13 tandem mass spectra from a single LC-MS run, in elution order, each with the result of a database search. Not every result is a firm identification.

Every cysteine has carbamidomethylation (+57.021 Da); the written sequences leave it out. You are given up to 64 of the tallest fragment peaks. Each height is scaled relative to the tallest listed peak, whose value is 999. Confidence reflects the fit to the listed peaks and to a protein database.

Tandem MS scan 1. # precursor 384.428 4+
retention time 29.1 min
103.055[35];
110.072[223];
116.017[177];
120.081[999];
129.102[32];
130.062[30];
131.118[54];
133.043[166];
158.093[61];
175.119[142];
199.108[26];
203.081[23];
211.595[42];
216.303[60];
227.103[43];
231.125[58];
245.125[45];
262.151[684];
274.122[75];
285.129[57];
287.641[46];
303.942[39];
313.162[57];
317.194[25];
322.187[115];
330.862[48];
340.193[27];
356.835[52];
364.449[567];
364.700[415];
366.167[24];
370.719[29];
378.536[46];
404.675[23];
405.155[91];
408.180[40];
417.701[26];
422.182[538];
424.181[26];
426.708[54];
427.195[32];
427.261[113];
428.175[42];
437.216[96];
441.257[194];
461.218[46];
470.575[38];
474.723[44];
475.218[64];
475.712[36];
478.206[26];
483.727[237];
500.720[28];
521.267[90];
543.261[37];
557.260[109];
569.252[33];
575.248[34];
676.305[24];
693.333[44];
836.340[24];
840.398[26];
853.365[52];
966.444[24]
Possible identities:
- ICKHPESNFCSR - confident
Chemical formula: C63H99N21O20S2
Monoisotopic mass: 1533.6817 Da
Residues whose order the peaks leave open: I1-C2, K3-S7
Annotation: 175.119 y1, 262.151 y2, 422.182 y3, 211.595 y3++, 569.252 y4, 285.129 y4++, 274.122 b2, 426.708 b7++, 966.444 b8, 483.727 b8++, 557.260 b9++, 158.093 y1-NH3, 245.125 y2-NH3, 405.155 y3-NH3, 203.081 y3-NH3++, 521.267 b4-H2O, 417.701 b7-H2O++, 474.723 b8-H2O++, 475.218 b8-NH3++, 199.108 int. PE-CO, 227.103 int. PE, 428.175 int. PESN, 575.248 int. PESNF, 110.072 imm(H), 120.081 imm(F), 133.043 imm(C(cam))

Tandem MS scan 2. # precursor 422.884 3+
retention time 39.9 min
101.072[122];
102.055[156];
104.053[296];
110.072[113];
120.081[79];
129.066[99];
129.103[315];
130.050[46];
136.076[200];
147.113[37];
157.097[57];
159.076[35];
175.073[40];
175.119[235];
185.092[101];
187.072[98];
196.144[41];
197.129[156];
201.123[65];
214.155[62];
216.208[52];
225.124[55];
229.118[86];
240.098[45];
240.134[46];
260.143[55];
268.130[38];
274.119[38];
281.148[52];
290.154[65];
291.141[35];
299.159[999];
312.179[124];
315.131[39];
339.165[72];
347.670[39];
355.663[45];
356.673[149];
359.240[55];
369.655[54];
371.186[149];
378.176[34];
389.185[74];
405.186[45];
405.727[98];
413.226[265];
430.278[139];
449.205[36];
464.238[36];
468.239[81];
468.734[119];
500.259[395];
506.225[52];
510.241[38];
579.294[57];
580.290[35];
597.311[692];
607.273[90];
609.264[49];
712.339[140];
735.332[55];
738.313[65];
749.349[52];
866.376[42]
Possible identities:
- DSFHHNVAALR - probable
Chemical formula: C55H83N19O16
Monoisotopic mass: 1265.6265 Da
Residues whose order the peaks leave open: D1-N6, A9-L10
Annotation: 175.119 y1, 359.240 y3, 430.278 y4, 369.655 b6++, 175.073 a2, 110.072 imm(H), 120.081 imm(F)
Another precursor seems to contribute: MKEYGEQIDPSTHR, 4+, precursor 423.45. Ions: 260.143 b2, 312.179 y2, 389.185 b3, 413.226 y3, 500.259 y4, 597.311 y5, 712.339 y6, 738.313 b6, 866.376 b7

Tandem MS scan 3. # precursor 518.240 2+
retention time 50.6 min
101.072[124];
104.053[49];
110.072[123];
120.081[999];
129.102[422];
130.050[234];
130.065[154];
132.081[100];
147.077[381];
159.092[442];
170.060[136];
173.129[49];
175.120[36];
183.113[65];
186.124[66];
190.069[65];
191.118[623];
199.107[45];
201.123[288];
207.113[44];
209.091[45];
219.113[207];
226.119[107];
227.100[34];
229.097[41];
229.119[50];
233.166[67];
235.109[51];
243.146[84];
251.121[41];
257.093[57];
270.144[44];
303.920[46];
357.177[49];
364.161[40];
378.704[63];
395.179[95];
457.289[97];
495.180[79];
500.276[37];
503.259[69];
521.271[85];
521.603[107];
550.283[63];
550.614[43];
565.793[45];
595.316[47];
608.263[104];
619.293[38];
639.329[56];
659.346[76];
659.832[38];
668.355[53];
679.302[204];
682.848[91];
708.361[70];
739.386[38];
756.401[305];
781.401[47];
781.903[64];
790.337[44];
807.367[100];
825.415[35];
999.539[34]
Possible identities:
- DLQALCCR - probable
Chemical formula: C40H70N14O14S2
Monoisotopic mass: 1034.4637 Da
Residues whose order the peaks leave open: D1-L2
Annotation: 175.120 y1, 495.180 y3, 608.263 y4, 679.302 y5, 807.367 y6, 229.119 b2, 357.177 b3, 790.337 y6-NH3, 201.123 a2, 101.072 imm(Q)

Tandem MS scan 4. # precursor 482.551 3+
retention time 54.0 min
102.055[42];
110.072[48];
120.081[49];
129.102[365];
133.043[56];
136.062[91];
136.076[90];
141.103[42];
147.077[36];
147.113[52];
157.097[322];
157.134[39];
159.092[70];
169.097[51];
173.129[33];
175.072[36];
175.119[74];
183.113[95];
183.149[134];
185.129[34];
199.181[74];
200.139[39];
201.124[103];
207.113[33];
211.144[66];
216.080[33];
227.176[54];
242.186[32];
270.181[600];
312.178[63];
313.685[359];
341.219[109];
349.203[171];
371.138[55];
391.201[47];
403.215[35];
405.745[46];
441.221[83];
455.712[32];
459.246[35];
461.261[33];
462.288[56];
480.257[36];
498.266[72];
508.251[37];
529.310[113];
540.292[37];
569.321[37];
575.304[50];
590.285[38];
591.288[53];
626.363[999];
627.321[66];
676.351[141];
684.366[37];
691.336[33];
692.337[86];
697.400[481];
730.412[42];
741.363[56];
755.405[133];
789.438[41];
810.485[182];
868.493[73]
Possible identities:
- QVCMWNSVEHR - probable
Chemical formula: C60H92N20O18S2
Monoisotopic mass: 1444.6340 Da
Residues whose order the peaks leave open: Q1-W5
Annotation: 175.119 y1, 312.178 y2, 441.221 y3, 540.292 y4, 627.321 y5, 741.363 y6, 455.712 y7-NH3++, 371.138 b3-NH3, 200.139 a2, 102.055 imm(E), 110.072 imm(H), 133.043 imm(C(cam)), 159.092 imm(W)

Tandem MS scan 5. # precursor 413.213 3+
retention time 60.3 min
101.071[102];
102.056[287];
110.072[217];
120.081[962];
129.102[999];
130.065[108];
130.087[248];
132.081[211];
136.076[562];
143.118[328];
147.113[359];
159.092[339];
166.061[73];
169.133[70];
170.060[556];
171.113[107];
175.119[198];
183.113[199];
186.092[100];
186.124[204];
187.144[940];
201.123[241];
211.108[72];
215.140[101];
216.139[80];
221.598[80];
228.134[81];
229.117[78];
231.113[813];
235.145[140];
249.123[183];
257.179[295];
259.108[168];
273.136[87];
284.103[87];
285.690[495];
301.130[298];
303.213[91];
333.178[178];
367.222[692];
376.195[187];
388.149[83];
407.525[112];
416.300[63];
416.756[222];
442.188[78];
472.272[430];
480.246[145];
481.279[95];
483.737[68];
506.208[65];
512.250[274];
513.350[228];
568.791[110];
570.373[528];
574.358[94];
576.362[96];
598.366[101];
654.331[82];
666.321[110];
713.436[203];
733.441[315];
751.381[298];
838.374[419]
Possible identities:
- TLGKGDWFGEK - confident
Chemical formula: C57H84N14O17
Monoisotopic mass: 1236.6139 Da
Residues whose order the peaks leave open: G5-D6, G9-E10
Annotation: 147.113 y1, 333.178 y3, 480.246 y4, 666.321 y5, 838.374 y7, 483.737 y8++, 512.250 y9++, 568.791 y10++, 215.140 b2, 129.102 y1-H2O, 130.087 y1-NH3, 187.144 a2, 506.208 int. GDWF, 102.056 imm(E), 120.081 imm(F), 159.092 imm(W)
Another precursor seems to contribute: EFEVYGPIKR, 3+, precursor 413.22. Ions: 175.119 y1, 303.213 y2, 416.300 y3, 513.350 y4, 570.373 y5, 733.441 y6

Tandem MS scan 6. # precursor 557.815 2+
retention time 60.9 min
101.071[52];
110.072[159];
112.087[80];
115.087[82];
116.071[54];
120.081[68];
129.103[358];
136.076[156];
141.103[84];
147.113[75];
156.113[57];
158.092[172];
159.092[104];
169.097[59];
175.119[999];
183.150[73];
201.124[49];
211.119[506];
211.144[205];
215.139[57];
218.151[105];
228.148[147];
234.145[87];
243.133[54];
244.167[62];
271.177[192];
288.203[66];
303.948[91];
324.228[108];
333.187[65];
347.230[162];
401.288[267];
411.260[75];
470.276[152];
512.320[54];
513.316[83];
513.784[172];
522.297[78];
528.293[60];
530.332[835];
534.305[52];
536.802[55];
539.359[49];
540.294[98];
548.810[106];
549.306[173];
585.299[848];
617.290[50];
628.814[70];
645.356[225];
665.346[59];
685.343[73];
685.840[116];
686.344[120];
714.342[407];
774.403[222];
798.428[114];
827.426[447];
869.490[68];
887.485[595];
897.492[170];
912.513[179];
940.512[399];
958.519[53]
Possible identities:
- ARLEDELLR - confident
Chemical formula: C47H83N15O16
Monoisotopic mass: 1113.6142 Da
Residues whose order the peaks leave open: none
Annotation: 175.119 y1, 288.203 y2, 401.288 y3, 530.332 y4, 645.356 y5, 774.403 y6, 887.485 y7, 522.297 y8++, 228.148 b2, 470.276 b4, 585.299 b5, 714.342 b6, 827.426 b7, 940.512 b8, 158.092 y1-NH3, 271.177 y2-NH3, 512.320 y4-H2O, 513.784 y8-NH3++, 211.119 b2-NH3, 686.344 a6, 912.513 a8, 548.810 p-H2O++, 549.306 p-NH3++, 215.139 int. LE-CO, 243.133 int. LE, 112.087 imm(R-NH3)

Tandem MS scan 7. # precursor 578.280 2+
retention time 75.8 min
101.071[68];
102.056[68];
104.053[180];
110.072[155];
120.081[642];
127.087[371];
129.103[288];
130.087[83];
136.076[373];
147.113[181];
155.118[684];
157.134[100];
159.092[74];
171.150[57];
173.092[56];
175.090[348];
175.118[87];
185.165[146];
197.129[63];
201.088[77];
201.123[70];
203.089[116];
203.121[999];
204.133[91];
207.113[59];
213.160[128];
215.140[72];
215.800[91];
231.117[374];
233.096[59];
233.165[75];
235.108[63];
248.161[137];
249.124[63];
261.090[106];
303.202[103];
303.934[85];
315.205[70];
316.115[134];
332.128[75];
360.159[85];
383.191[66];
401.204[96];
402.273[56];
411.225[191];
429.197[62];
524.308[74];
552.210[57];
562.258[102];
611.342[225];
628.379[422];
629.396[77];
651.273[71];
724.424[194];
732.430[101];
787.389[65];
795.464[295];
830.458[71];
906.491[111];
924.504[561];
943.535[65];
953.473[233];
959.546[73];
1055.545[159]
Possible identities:
- AMSDYWVVGK - confident
Chemical formula: C53H78N12O15S
Monoisotopic mass: 1154.5430 Da
Residues whose order the peaks leave open: A1-M2, S3-W6
Annotation: 147.113 y1, 204.133 y2, 303.202 y3, 402.273 y4, 953.473 y8, 203.089 b2, 129.103 y1-H2O, 130.087 y1-NH3, 175.090 a2, 104.053 imm(M), 136.076 imm(Y), 159.092 imm(W)
Another precursor seems to contribute: VMEALSLYTK, 2+, precursor 577.81. Ions: 231.117 b2, 248.161 y2, 360.159 b3, 411.225 y3, 524.308 y4, 611.342 y5, 724.424 y6, 795.464 y7, 924.504 y8, 1055.545 y9

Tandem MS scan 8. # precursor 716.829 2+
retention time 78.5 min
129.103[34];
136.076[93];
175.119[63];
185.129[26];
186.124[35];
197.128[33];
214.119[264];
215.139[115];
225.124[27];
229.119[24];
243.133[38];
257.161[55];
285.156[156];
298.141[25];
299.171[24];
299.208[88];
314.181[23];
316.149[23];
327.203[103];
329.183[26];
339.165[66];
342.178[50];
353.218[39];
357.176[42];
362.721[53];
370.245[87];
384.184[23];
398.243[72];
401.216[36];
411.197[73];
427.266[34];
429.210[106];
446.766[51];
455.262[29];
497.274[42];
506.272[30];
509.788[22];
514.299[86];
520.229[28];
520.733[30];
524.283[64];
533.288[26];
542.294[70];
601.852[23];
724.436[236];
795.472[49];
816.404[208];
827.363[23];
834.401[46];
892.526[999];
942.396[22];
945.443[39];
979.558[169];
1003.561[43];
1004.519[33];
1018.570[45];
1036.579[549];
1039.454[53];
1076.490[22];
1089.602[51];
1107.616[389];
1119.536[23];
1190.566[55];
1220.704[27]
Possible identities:
- ELNMEPADLMNR - probable
Chemical formula: C58H97N17O21S2
Monoisotopic mass: 1431.6486 Da
Residues whose order the peaks leave open: E1-L2, P6-D8, L9-N11
Annotation: 175.119 y1, 533.288 y4, 816.404 y7, 945.443 y8, 1076.490 y9, 243.133 b2, 357.176 b3, 225.124 b2-H2O, 339.165 b3-H2O, 215.139 a2, 329.183 a3
Another precursor seems to contribute: GGVIAGSPAPPELIR, 2+, precursor 717.41. Ions: 214.119 b3, 327.203 b4, 398.243 b5, 455.262 b6, 542.294 b7, 724.436 y6, 795.472 y7, 892.526 y8, 979.558 y9, 1036.579 y10, 1107.616 y11, 1220.704 y12

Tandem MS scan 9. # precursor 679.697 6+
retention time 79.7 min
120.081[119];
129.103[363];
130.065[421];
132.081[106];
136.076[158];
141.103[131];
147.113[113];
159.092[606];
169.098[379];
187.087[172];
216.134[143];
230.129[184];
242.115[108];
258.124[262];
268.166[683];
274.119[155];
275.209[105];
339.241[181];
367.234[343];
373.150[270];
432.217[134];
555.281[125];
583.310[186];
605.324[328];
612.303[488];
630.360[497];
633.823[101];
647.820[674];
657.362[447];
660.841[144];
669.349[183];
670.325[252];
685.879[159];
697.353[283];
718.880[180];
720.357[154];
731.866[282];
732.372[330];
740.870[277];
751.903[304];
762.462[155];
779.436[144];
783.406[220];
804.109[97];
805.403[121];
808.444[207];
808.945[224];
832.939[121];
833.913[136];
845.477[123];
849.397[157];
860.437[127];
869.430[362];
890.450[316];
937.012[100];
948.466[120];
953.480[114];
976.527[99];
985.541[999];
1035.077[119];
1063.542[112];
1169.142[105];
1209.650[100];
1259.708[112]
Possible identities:
- KINNAHTIGCNAVSWAPAVVPGSLIDQPSGQKPNYIKK - probable
Chemical formula: C181H290N52O53S
Monoisotopic mass: 4072.1317 Da
Residues whose order the peaks leave open: K1-C10, P17-A18, G22-L24, D26-Q27, P28-K32, P33-I36
Annotation: 147.113 y1, 275.209 y2, 762.462 y6, 1259.708 y11, 630.360 y11++, 751.903 y13++, 808.444 y14++, 937.012 y17++, 985.541 y18++, 657.362 y18+++, 1035.077 y19++, 779.436 y22+++, 555.281 b10++, 612.303 b11++, 647.820 b12++, 432.217 b12+++, 697.353 b13++, 740.870 b14++, 833.913 b15++, 869.430 b16++, 953.480 b18++, 129.103 y1-H2O, 685.879 y12-NH3++, 976.527 y18-H2O++, 731.866 b14-H2O++, 141.103 int. AP-CO, 169.098 int. AP, 230.129 int. WA-CO, 242.115 int. PGS, 258.124 int. WA, 268.166 int. PAV, 274.119 int. SW, 367.234 int. PAVV, 583.310 int. PGSLID, 136.076 imm(Y), 159.092 imm(W), 732.372 b14-H2O++ isotope, 808.945 y14++ isotope

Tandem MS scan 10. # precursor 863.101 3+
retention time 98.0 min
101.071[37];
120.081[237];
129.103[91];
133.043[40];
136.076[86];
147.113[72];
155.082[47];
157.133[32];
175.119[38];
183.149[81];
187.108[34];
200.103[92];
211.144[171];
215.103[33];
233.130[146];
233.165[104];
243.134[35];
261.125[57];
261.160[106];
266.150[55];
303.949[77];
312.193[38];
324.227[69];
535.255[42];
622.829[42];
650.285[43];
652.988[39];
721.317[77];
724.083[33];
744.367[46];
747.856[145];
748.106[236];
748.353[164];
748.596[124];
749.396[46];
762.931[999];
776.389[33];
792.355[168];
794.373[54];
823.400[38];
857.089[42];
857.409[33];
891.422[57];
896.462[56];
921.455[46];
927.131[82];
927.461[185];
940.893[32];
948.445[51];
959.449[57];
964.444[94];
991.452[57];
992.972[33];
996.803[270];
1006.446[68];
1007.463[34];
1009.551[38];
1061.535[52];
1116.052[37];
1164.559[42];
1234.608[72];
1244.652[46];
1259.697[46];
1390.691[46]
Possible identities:
- FLFVDKNFMNSPMAQADWVAKK - possible
Annotation: 147.113 y1, 1244.652 y11, 622.829 y11++, 776.389 y20+++, 261.160 b2, 129.103 y1-H2O, 233.165 a2, 857.089 p-H2O+++, 101.071 imm(Q), 120.081 imm(F)

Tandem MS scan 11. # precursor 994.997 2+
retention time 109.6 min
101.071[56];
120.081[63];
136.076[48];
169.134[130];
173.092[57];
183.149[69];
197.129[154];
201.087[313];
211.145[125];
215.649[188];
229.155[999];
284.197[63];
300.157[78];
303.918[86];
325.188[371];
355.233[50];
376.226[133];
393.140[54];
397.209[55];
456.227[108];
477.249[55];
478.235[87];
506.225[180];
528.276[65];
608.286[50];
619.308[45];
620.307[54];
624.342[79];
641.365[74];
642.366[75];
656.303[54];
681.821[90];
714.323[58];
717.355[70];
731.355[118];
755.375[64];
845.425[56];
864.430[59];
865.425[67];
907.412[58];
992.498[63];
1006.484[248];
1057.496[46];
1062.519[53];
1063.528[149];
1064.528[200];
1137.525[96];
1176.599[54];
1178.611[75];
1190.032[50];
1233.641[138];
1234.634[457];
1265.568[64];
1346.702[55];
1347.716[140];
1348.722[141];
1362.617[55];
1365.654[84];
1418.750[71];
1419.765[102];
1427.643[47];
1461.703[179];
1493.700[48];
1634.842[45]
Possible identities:
- AEVPVQMPYGFHGTFVPI - probable
Chemical formula: C95H137N21O24S
Monoisotopic mass: 1987.9866 Da
Residues whose order the peaks leave open: A1-E2, P8-V16, P17-I18
Annotation: 229.155 y2, 1234.634 y11, 1365.654 y12, 1493.700 y13, 845.425 y15++, 201.087 b2, 300.157 b3, 397.209 b4, 624.342 b6, 755.375 b7, 211.145 y2-H2O, 173.092 a2, 325.188 int. PVQ, 456.227 int. PVQM, 101.071 imm(Q), 120.081 imm(F), 136.076 imm(Y)
Another precursor seems to contribute: IGIASQALGIAQASLDCAVK, 2+, precursor 993.54. Ions: 284.197 b3, 355.233 b4, 477.249 y4, 641.365 b7, 1062.519 y10

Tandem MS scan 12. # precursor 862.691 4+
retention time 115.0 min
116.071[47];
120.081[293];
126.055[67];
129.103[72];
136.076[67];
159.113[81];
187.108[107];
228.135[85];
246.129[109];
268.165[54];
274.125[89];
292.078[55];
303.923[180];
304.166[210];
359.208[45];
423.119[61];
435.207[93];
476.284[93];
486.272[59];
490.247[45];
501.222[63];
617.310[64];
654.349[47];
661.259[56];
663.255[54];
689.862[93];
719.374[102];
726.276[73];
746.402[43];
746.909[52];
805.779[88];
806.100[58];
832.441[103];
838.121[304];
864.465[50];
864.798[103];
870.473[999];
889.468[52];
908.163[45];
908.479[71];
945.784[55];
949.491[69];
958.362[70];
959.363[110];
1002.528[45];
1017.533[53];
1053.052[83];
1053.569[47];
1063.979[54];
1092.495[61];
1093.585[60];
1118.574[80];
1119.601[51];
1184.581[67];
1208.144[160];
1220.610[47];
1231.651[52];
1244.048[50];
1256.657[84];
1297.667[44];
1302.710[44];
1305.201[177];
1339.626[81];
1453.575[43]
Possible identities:
- GVFMMCIPPPNVTGSLHLGHALTNAIQDSLTR - probable
Chemical formula: C150H243N43O44S3
Monoisotopic mass: 3446.7261 Da
Residues whose order the peaks leave open: G1-F3, M5-C6, P10-V12, G14-H20, N24-A25, Q27-D28, S29-R32
Annotation: 476.284 y4, 719.374 y6, 832.441 y7, 1017.533 y9, 1118.574 y10, 1231.651 y11, 1302.710 y12, 1002.528 y19++, 1053.052 y20++, 1208.144 y23++, 805.779 y23+++, 1256.657 y24++, 838.121 y24+++, 1305.201 y25++, 870.473 y25+++, 908.163 y26+++, 304.166 b3, 435.207 b4, 726.276 b6, 1093.585 y21-H2O++, 129.103 a2, 292.078 int. MC, 423.119 int. MMC, 120.081 imm(F)

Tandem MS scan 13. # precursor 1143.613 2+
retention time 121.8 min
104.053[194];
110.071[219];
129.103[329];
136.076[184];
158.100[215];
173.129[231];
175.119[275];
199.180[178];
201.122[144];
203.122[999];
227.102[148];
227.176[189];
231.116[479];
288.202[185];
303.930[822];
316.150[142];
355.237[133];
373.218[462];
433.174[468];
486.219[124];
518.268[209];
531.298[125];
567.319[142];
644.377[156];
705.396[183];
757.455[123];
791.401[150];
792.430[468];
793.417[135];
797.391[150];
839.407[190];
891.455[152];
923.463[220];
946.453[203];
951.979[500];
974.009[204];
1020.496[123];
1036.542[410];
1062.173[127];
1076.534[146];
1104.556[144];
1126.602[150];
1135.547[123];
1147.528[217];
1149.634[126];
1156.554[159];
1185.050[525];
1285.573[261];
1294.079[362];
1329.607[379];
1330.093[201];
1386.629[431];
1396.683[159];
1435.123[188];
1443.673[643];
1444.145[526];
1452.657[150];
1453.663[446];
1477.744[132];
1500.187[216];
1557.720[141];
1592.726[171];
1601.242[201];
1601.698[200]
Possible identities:
- LLNPEIEAEQILMSPNSFIK - probable
Chemical formula: C103H168N24O32S
Monoisotopic mass: 2285.1977 Da
Residues whose order the peaks leave open: N3-E5, I6-E7, A8-Q10, P15-K20
Annotation: 705.396 y6, 792.430 y7, 923.463 y8, 1036.542 y9, 1149.634 y10, 1477.744 y13, 227.176 b2, 567.319 b5, 129.103 y1-H2O, 199.180 a2, 104.053 imm(M)

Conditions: Organism(s): Mus musculus. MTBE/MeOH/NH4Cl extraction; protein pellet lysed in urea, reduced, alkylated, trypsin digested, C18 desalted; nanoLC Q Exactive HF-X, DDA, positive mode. Recorded for this sample: genotype: wild type; health: healthy. Digestion of the proteins employed trypsin. Spectra from Q Exactive HF-X, fragmentation method HCD.